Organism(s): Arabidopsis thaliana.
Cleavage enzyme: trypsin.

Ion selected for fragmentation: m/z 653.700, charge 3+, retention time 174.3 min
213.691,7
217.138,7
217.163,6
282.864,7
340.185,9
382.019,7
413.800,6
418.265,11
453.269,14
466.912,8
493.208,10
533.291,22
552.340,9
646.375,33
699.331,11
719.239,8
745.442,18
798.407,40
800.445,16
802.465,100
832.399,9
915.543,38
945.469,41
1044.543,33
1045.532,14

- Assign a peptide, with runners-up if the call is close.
  VPIEIMDFVIGVLDSIAK [very high]

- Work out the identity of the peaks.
  418.265,y4
533.291,y5
646.375,y6
745.442,y7
802.465,y8
915.543,y9
552.340,b5
798.407,b7
945.469,b8
1044.543,b9
340.185,int. PIE
453.269,int. PIEI
493.208,int. MDFV